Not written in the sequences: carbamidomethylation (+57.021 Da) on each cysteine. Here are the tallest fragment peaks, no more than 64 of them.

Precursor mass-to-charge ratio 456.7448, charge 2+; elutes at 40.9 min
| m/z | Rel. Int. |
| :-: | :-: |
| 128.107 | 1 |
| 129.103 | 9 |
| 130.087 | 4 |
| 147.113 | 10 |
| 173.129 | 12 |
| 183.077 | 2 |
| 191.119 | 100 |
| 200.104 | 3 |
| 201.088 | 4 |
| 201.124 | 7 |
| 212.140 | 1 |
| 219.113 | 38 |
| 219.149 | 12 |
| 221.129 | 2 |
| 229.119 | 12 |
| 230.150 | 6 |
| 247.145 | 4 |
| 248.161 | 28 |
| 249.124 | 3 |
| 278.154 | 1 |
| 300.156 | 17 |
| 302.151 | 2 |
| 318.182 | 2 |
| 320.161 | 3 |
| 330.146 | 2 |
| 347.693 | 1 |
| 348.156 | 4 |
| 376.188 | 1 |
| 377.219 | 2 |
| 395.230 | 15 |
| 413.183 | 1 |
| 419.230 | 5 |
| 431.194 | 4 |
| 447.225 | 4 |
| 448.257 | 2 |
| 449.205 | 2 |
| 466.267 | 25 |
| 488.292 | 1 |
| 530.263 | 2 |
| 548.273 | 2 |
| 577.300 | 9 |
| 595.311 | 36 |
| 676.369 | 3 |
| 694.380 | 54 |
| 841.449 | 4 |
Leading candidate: AFVEAFTK
Conf.: 0.99
Competing matches: none
Modifications: none
Calculated mass: 911.4753 Da
Backbone bonds with an ion: 7 of 7
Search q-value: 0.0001
Observed mass: 911.475 Da
Peak annotations: 129.10 y1-H2O, 130.09 y1-NH3, 147.11 y1, 183.08 int(EA-H2O), 191.12 a2, 201.09 int(EA), 201.12 int(VE-CO), 219.11 b2, 219.15 int(FV-CO), 221.13 int(FT-CO), 229.12 int(VE), 230.15 y2-H2O, 247.15 int(FV), 248.16 y2, 249.12 int(FT), 300.16 int(VEA), 302.15 int(AFT-H2O), 318.18 b3, 320.16 int(AFT), 330.15 int(EAF-H2O), 347.69 y6^2, 348.16 int(EAF), 376.19 int(FVE), 377.22 y3-H2O, 395.23 y3, 419.23 a4, 447.23 b4, 448.26 y4-H2O, 449.21 int(EAFT), 466.27 y4, 577.30 y5-H2O, 595.31 y5, 676.37 y6-H2O, 694.38 y6, 841.45 y7

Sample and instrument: The study's record names Sulfurospirillum multivorans and Sulfurospirillum cavolei NBRC 109482. The sample: material: cells; extract: crude extract, short SDS gel cleanup. Enzymatic digestion was performed using trypsin. Precursors were fragmented using HCD; instrument: Orbitrap Fusion.